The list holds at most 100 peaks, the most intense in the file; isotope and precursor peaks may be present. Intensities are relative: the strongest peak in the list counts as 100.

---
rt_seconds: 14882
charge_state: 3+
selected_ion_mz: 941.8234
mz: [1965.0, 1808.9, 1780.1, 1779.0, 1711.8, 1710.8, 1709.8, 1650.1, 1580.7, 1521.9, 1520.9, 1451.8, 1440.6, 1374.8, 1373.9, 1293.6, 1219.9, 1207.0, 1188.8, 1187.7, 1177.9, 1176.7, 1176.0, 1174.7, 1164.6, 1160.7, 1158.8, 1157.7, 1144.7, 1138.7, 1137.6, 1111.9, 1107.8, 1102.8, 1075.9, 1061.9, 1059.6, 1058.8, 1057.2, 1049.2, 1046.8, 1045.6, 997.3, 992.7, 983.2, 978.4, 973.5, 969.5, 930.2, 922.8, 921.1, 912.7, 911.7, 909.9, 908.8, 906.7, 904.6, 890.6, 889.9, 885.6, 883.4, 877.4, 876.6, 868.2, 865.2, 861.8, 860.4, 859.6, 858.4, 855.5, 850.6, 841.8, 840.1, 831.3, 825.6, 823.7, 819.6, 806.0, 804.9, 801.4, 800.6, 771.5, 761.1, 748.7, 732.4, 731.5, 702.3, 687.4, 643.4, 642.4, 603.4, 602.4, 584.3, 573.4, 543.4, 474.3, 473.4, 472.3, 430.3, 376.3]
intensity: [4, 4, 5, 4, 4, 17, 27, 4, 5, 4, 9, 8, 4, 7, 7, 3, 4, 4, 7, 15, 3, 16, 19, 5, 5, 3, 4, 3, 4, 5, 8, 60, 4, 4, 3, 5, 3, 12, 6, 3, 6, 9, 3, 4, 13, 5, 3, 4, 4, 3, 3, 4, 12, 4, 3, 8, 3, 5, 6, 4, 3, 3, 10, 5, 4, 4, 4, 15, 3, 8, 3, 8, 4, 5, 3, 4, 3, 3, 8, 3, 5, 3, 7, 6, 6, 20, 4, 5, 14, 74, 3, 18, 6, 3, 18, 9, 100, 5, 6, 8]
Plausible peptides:
1) [TMT6plex]-TVLVPTAFEWFEEWQEEPK[TMT6plex] (99%)
Modified residues: a TMT 6/10/11-plex tag on the N-terminus and a TMT 6/10/11-plex tag on K19
Molecular formula: C129[13C]8H197N25[15N]2O37
Calculated mass: 2822.4573 Da
Bond coverage: 16 of 18
Taxon: Rattus norvegicus
Observed mass: 2822.448 Da
Termini: one end was not made by the enzyme
Fragment annotation:
* 376.3 = y1+
* 473.4 = y2+
* 602.4 = y3+
* 731.5 = y4+
* 859.6 = y5+
* 1045.6 = y6+
* 1174.7 = y7+
* 883.4 = y11++
* 992.7 = y13++
* 430.3 = b2+
* 543.4 = b3+
* 642.4 = b4+
* 911.7 = b7+
* 1058.8 = b8+
* 1187.7 = b9+
* 1373.9 = b10+
* 687.4 = b10++
* 1520.9 = b11+
* 761.1 = b11++
* 1650.1 = b12+
* 825.6 = b12++
* 1779.0 = b13+
* 1965.0 = b14+
* 983.2 = b14++
* 1111.9 = b16++
* 1176.0 = b17++
* 1157.7 = y7-NH3+
* 474.3 = y2+ isotope
* 603.4 = y3+ isotope
* 643.4 = b4+ isotope
* 732.4 = y4+ isotope
* 860.4 = y5+ isotope
* 912.7 = b7+ isotope
* 1059.6 = b8+ isotope
* 1188.8 = b9+ isotope
* 1374.8 = b10+ isotope
* 1521.9 = b11+ isotope
* 1780.1 = b13+ isotope

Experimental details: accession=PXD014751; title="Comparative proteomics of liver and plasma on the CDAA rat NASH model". The biological source of the sample is Rattus norvegicus. Proteolysis was carried out with trypsin. Tandem mass spectra were obtained on Orbitrap Fusion Lumos by means of CID fragmentation. Fragment m/z values are accurate only to about 0.5.